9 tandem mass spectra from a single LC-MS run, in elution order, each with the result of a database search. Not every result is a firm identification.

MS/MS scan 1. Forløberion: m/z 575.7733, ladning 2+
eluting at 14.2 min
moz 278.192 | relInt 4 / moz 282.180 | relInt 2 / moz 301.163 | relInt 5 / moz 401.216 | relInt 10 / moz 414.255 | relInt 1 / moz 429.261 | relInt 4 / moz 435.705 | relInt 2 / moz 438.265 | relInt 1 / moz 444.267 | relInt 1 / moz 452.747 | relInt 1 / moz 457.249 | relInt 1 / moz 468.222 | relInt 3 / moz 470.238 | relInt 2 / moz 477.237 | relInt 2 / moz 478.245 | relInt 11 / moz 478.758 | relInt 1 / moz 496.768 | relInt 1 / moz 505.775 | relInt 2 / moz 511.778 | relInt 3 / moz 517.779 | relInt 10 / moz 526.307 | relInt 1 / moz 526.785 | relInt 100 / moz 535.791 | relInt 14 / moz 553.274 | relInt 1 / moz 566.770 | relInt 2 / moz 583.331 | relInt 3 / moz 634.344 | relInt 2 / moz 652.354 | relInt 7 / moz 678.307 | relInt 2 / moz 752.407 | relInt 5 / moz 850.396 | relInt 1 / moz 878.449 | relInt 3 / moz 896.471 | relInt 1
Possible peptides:
1. GSRPGKS(ph)PER [90%]
Monoisotopic mass: 1149.5292 Da
Peak labels:
526.79: prec-H3PO4^2+
401.22: y3
652.35: b7-H3PO4
301.16: b3
752.41: y7-H3PO4
878.45: b9-H3PO4
583.33: b6
678.31: y5-H2O
470.24: y4-H3PO4
566.77: prec-H2O^2+
850.40: y7

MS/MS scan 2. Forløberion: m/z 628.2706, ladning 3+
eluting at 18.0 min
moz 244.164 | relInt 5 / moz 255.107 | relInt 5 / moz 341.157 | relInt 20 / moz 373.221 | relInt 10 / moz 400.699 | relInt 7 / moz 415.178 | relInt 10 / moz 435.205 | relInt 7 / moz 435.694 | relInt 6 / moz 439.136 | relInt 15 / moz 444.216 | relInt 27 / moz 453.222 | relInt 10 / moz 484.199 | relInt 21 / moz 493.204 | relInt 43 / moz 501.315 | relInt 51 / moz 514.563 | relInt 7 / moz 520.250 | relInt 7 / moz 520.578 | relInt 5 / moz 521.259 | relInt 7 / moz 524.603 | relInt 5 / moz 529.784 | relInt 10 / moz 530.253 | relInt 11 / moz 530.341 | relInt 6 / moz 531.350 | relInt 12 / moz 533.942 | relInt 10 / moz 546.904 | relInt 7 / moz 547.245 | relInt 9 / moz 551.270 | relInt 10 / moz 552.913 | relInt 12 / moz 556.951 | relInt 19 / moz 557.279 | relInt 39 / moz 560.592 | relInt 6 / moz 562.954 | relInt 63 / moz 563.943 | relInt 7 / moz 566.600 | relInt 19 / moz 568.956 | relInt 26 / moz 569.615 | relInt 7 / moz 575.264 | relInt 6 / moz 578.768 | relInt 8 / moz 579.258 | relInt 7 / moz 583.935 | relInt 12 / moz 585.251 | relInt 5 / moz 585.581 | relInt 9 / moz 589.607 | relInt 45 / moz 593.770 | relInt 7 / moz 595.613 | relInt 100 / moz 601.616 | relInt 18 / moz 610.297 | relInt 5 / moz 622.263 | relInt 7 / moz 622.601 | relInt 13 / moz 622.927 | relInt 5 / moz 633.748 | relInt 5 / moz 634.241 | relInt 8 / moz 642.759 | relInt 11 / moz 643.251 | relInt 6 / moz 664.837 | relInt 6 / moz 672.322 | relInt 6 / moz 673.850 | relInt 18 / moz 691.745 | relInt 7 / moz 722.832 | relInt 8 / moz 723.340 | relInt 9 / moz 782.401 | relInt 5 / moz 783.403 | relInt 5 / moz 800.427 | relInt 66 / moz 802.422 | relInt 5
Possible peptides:
1. DRS(ph)PHRSS(ph)PSDTRPK [90%]
2. DRS(ph)PHRS(ph)SPSDTRPK [10%]
The fragments leave the site open.
Monoisotopic mass: 1881.7884 Da
Peak labels (top candidate):
595.61: prec-H3PO4^3+
800.43: y7
501.32: y4
493.20: b8-H3PO4^2+
341.16: b3-H3PO4
673.85: y12-H3PO4^2+
439.14: b3
622.60: prec-NH3^3+
642.76: b11-H3PO4^2+
415.18: b6^2+
634.24: b10^2+
722.83: y12^2+
622.26: prec-H2O^3+
691.75: b11^2+
575.26: b5-H3PO4
585.25: b10-H3PO4^2+
783.40: y7-NH3
255.11: b2-NH3
782.40: y7-H2O
244.16: y2

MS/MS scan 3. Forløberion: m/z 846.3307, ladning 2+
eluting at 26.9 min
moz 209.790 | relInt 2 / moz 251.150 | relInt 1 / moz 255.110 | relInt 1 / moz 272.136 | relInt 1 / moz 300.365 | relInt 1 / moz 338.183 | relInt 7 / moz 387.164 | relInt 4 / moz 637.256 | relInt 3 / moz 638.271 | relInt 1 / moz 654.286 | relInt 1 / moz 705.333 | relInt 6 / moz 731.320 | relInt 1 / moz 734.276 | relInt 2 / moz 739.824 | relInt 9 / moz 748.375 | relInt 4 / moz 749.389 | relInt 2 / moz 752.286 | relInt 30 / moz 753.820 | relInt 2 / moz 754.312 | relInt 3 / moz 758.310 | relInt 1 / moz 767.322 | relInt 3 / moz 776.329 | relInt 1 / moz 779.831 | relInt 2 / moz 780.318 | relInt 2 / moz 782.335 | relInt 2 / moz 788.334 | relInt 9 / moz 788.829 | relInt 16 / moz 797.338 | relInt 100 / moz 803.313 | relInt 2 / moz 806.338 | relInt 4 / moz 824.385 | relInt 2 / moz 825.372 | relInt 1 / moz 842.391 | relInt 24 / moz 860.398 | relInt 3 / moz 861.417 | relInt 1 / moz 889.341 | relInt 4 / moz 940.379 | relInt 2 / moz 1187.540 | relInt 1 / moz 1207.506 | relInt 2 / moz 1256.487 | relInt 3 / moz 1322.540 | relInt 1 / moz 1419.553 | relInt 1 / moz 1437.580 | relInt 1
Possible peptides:
1. DRDYSDHPSGGS(ph)YR [65%]
2. DRDYSDHPS(ph)GGSYR [30%]
The fragments leave the site open.
Peak labels (top candidate):
797.34: prec-H3PO4^2+
752.29: b6
842.39: y8-H3PO4
739.82: y13-H3PO4^2+
338.18: y2
705.33: y7-H3PO4
889.34: b7
387.16: b3
1256.49: b12-H3PO4
637.26: b5
940.38: y8
1207.51: y11-H3PO4
803.31: y7
734.28: b6-H2O
1322.54: y12-H3PO4
272.14: b2
255.11: b2-NH3
1419.55: b13-H3PO4

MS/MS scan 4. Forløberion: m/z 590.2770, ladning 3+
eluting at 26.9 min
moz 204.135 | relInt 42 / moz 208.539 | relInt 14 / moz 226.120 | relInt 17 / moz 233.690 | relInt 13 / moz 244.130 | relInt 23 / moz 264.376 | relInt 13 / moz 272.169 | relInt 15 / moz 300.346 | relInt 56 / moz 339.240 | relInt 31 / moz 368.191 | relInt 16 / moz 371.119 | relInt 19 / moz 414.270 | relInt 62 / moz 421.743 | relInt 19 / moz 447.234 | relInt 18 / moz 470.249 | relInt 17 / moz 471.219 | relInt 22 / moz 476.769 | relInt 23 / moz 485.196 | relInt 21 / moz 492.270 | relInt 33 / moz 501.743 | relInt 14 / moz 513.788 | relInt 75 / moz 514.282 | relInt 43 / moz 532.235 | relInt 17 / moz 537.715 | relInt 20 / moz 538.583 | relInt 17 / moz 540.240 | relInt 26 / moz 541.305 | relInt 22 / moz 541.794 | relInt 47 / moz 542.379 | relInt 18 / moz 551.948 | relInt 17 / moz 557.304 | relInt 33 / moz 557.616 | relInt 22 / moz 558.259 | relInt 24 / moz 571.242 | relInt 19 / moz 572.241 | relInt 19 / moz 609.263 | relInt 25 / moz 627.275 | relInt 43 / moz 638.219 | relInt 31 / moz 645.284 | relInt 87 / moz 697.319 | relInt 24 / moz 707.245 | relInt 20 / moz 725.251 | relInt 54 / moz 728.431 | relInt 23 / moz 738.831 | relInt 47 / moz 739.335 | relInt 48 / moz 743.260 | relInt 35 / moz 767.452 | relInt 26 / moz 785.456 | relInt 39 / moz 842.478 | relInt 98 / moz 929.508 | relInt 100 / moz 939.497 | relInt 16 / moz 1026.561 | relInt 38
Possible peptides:
1. KS(ph)DSASSPSGGADKPLKG [55%]
2. KSDS(ph)ASSPSGGADKPLKG [40%]
The fragments leave the site open.
Peak labels (top candidate):
929.51: y10
842.48: y9
645.28: b7-H3PO4
513.79: y11^2+
414.27: y4
725.25: b7-H2O
204.14: y2
785.46: y8
1026.56: y11
743.26: b7
557.30: y12^2+
339.24: int. KPL
638.22: b6-H2O
767.45: y8-H2O
558.26: b6-H3PO4
244.13: int. DK
728.43: y7
471.22: b5-H3PO4
557.62: prec-H3PO4^3+
421.74: y9^2+

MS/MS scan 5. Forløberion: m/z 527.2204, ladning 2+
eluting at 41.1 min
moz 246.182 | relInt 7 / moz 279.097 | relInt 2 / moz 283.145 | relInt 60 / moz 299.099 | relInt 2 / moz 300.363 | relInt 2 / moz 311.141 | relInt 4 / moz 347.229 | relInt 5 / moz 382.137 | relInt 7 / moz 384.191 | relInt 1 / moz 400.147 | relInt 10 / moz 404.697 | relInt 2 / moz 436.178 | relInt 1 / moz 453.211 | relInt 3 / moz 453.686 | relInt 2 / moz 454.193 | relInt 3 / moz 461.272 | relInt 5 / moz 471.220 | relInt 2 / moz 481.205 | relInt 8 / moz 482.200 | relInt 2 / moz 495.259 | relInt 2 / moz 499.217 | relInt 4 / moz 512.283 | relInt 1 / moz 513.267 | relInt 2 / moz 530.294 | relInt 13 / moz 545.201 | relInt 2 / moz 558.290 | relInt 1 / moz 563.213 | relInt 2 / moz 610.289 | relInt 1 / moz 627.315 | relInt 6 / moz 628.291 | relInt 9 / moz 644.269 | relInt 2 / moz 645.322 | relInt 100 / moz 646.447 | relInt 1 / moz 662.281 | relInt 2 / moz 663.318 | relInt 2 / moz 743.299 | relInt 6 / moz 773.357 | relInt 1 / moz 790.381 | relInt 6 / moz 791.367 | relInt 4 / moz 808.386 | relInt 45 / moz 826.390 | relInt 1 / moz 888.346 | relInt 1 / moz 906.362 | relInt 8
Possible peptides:
1. FYDS(ph)NTVK [99%]
Monoisotopic mass: 1052.4216 Da
Peak labels:
645.32: y6-H3PO4
283.15: a2
808.39: y7-H3PO4
530.29: y5-H3PO4
906.36: y7
246.18: y2
743.30: y6
461.27: y4
347.23: y3
311.14: b2
453.69: y7^2+
279.10: int. YD
404.70: y7-H3PO4^2+
888.35: y7-H2O

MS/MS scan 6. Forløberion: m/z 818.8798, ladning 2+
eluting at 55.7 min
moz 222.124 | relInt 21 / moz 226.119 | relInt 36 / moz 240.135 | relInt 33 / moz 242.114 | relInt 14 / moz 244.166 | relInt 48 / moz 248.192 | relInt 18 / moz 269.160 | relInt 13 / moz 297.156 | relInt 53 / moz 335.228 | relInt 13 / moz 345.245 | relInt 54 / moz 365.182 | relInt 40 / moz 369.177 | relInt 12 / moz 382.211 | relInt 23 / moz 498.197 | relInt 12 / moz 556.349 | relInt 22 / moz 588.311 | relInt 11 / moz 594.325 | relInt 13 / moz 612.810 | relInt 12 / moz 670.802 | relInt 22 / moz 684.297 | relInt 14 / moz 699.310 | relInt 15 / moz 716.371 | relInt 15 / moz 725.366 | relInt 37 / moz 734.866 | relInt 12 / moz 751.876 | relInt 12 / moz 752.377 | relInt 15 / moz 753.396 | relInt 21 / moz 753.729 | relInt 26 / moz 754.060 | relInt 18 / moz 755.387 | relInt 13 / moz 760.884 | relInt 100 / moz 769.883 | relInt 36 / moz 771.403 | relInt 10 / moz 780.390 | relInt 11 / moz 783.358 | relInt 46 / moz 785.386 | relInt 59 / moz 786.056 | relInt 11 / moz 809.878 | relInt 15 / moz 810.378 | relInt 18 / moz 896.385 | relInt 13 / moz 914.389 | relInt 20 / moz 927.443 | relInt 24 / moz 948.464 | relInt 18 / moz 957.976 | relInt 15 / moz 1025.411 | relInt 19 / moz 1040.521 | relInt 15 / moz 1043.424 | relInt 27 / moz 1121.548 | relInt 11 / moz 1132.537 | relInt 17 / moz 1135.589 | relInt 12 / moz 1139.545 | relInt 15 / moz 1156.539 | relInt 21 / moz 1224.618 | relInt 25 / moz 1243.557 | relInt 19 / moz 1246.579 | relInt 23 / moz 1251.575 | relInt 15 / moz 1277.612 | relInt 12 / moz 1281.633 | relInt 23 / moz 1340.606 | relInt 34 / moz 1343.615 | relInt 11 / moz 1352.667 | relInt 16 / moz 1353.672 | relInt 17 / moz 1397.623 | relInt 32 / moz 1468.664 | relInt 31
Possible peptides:
1. APAGPSLEETSVSS(ph)PK [90%]
2. APAGPSLEETSVS(ph)SPK [5%]
The fragments leave the site open.
Monoisotopic mass: 1635.7393 Da
Peak labels (top candidate):
297.16: b4
244.17: y2
783.36: y15^2+
226.12: int. PAG
769.88: prec-H3PO4^2+
1340.61: y12
240.14: b3
1397.62: y13
1468.66: y14
1043.42: y9
670.80: y12^2+
222.12: b3-H2O
914.39: y8
1243.56: y11
1025.41: y9-H2O
810.38: prec-H2O^2+ isotope
699.31: y13^2+
1139.55: b12
809.88: prec-H2O^2+
242.11: int. GPS
684.30: y6
269.16: a4
896.39: y8-H2O
594.33: b7
498.20: y4
1121.55: b12-H2O

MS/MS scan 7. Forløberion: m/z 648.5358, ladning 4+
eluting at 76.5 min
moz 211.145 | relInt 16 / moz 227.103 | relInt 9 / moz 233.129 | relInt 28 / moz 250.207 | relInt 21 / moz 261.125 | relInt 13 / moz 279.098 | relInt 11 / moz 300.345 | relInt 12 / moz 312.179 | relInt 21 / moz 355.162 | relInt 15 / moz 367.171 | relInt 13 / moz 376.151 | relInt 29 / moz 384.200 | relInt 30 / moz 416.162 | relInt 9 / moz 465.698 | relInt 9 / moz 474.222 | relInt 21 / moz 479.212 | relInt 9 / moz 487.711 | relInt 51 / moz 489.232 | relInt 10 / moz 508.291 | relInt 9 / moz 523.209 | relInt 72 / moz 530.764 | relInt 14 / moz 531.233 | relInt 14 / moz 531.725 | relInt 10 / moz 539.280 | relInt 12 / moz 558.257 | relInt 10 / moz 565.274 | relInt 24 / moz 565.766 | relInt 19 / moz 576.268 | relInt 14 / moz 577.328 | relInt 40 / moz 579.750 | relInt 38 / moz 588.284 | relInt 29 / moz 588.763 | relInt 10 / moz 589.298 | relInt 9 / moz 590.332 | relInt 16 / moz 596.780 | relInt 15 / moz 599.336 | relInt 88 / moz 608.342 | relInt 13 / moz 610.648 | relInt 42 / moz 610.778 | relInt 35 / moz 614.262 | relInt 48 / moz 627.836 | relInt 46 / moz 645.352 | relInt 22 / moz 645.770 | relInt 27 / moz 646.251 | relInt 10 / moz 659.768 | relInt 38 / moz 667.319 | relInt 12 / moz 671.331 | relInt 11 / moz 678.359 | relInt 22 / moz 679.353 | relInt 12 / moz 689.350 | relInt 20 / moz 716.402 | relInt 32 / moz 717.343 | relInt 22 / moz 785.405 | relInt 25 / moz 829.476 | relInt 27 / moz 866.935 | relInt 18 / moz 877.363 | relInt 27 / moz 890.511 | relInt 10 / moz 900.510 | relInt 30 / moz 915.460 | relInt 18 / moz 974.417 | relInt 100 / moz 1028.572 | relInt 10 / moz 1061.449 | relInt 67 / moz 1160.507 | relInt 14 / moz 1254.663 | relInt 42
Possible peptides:
1. RSAS(ph)PHDVDLC(cam)LVSPC(cam)EFEHR [80%]
2. RS(ph)ASPHDVDLC(cam)LVSPC(cam)EFEHR [15%]
The fragments leave the site open.
Peak labels (top candidate):
974.42: y7
523.21: b9^2+
1061.45: y8
487.71: y7^2+
659.77: b11^2+
579.75: b10^2+
610.78: b11-H3PO4^2+
384.20: b4-H3PO4
588.28: y4
877.36: y6
474.22: b9-H3PO4^2+
312.18: y2
531.23: y8^2+
530.76: b10-H3PO4^2+
1160.51: y9
367.17: b7-H3PO4^2+
667.32: b12-H3PO4^2+
465.70: b8^2+
416.16: b7^2+

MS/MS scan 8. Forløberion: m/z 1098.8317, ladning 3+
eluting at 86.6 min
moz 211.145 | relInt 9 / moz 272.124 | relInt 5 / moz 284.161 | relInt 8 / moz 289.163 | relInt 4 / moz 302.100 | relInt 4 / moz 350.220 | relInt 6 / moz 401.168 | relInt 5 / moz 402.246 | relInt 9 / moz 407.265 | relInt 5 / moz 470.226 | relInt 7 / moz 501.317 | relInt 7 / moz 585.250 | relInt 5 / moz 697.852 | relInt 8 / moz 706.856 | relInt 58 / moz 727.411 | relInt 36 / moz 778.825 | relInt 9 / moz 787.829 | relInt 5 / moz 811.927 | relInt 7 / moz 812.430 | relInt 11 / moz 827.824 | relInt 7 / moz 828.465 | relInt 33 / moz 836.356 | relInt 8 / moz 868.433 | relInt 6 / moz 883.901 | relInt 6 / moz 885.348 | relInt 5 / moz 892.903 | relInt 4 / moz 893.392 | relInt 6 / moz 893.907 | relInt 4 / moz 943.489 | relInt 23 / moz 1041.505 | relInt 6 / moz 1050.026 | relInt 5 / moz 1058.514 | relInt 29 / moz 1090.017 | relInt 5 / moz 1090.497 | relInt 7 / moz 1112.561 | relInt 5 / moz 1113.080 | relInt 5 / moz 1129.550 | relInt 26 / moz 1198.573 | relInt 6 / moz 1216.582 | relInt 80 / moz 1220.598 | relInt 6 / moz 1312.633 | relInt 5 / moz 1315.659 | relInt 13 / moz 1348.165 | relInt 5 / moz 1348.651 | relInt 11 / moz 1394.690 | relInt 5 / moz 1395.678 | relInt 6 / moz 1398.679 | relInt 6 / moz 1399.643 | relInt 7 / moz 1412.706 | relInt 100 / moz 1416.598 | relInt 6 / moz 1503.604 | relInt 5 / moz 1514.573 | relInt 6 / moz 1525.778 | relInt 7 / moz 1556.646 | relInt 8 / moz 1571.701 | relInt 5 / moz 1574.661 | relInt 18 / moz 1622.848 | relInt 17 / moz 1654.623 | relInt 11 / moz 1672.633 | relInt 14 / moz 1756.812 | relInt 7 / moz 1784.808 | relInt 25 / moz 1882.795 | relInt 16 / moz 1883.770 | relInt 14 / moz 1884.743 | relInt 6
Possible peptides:
1. VDGETAS(ph)DSESRAESAPLPVSADDTPEVLNR [85%]
2. VDGETASDS(ph)ESRAESAPLPVSADDTPEVLNR [10%]
3. VDGET(ph)ASDSESRAESAPLPVSADDTPEVLNR [5%]
The fragments leave the site open.
Monoisotopic mass: 3293.4573 Da
Peak labels (top candidate):
1412.71: y13
1216.58: y11
706.86: y13^2+
727.41: y6
828.47: y7
1058.51: y9
1129.55: y10
1784.81: b18-H3PO4
943.49: y8
1574.66: b16-H3PO4
1622.85: y15
1882.80: b18
1672.63: b16
1315.66: y12
812.43: y15^2+ isotope
1654.62: b16-H2O
402.25: y3
211.15: int. PL
697.85: y13-H2O^2+
284.16: int. PVS
836.36: b17-H3PO4^2+
811.93: y15^2+
470.23: int. PVSAD
1525.78: y14
827.82: b16-H2O^2+
501.32: y4
1416.60: b14-H3PO4
1398.68: y27-H3PO4^2+
1220.60: y23^2+
1395.68: y13-NH3
1198.57: y11-H2O
1514.57: b14
585.25: int. PVSADD
1394.69: y13-H2O
407.27: int. PLPV
885.35: b17^2+
1348.17: y26-H3PO4^2+
1112.56: y21^2+
1503.60: b15-H3PO4
401.17: b4
272.12: b3
1312.63: y25-H3PO4^2+
787.83: b16-H3PO4^2+
289.16: y2
892.90: b18-H3PO4^2+
302.10: int. DGE

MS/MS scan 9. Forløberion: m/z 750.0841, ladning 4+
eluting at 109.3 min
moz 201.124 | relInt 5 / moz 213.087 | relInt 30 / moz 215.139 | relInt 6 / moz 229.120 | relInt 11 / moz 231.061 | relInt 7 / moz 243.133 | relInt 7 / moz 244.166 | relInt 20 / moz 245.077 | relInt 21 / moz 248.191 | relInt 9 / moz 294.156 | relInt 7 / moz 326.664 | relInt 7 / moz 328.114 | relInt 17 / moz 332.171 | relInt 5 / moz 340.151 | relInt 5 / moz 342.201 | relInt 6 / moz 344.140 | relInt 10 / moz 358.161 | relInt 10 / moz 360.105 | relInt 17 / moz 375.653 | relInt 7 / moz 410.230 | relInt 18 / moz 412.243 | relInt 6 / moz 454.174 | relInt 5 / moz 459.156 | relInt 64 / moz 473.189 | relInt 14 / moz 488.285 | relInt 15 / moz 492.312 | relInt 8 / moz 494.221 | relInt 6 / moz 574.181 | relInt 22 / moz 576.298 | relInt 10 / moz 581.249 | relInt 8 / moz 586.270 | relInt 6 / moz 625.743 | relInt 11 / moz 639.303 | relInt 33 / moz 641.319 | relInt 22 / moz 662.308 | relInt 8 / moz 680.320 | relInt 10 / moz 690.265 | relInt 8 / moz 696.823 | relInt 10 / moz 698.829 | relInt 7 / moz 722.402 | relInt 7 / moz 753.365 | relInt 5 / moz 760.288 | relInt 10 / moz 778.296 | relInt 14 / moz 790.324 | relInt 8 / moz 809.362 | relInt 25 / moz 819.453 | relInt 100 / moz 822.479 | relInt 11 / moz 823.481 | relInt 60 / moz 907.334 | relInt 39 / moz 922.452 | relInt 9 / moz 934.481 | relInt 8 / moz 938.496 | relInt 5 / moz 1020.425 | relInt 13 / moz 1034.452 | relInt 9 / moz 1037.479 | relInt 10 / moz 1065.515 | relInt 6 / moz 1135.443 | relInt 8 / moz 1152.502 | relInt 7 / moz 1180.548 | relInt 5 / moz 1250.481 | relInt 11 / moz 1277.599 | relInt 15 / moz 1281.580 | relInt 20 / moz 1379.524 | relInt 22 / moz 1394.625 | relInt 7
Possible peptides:
1. VGHMS(ph)SVELDDELLDPDMDPPHPFPK [85%]
2. VGHMSS(ph)VELDDELLDPDMDPPHPFPK [15%]
The fragments leave the site open.
Monoisotopic mass: 2996.2973 Da
Peak labels (top candidate):
819.45: y7
459.16: int. DPDM
907.33: b8
639.30: y11^2+
213.09: int. DP
809.36: b8-H3PO4
1379.52: b12
574.18: b5-H2O
245.08: int. DE
244.17: y2
410.23: y7^2+
328.11: int. DPD
360.11: int. DDE
1277.60: y11
488.29: y4
778.30: b7
473.19: int. ELDD
1020.43: b9
1250.48: b11
625.74: b11^2+
229.12: int. VE
576.30: int. PPHPF
1037.48: b10-H3PO4
358.16: int. ELD
680.32: b7-H3PO4
696.82: y12^2+
760.29: b7-H2O
922.45: b9-H3PO4
934.48: y8
690.27: b12^2+
1135.44: b10
581.25: b6-H3PO4
231.06: int. DD
243.13: int. EL
294.16: b3
1152.50: b11-H3PO4
1394.63: b13-H3PO4
722.40: y6
494.22: b5-H3PO4
215.14: int. EL-CO
342.20: int. VEL
1065.52: y9
340.15: int. ELD-H2O
1180.55: y10
201.12: int. VE-CO
454.17: b8^2+
753.37: y13^2+
332.17: int. PPH

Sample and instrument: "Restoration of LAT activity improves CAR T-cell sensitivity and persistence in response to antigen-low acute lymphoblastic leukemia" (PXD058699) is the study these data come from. Species: Homo sapiens. Cleavage enzyme: trypsin. The instrument was Q Exactive HF-X, and the fragmentation method was HCD.